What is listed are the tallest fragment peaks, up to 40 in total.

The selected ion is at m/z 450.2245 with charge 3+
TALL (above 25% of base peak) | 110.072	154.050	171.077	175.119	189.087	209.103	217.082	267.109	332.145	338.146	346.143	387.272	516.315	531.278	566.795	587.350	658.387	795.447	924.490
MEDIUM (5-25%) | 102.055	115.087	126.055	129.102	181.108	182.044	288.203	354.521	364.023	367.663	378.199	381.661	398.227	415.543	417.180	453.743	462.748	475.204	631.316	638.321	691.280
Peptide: SEAHEHAAEVLR
ID confidence: 99%
Also possible: -
Molecular formula: C56H89N19O20
Calculated monoisotopic mass: 1347.6531 Da
Bond coverage: 11 of 11
Species: Paracoccus denitrificans
Order not shown by the fragments: none
Ions assigned:
189.087  a2
587.350  y5
217.082  b2
566.795  y10^2
658.387  y6
346.143  b6^2
209.103  internal-AH
795.447  y7
516.315  y4
110.072  H immonium
175.119  y1
338.146  internal-EAH
924.490  y8
387.272  y3
531.278  y9^2
267.109  internal-HE
381.661  b7^2
378.199  y10^3
691.280  b6
462.748  y8^2
398.227  y7^2
102.055  E immonium
631.316  y11^2
354.521  y9^3
475.204  internal-AHEH
181.108  internal-AH-CO
453.743  y8-H2O^2
417.180  b8^2
288.203  y2

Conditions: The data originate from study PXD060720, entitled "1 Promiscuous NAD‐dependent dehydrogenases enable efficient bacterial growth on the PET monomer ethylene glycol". This one is from Paracoccus denitrificans SD1. Experimental condition: material: cells. Protein digestion was performed with trypsin. Data were collected with HCD fragmentation on Orbitrap Exploris 480.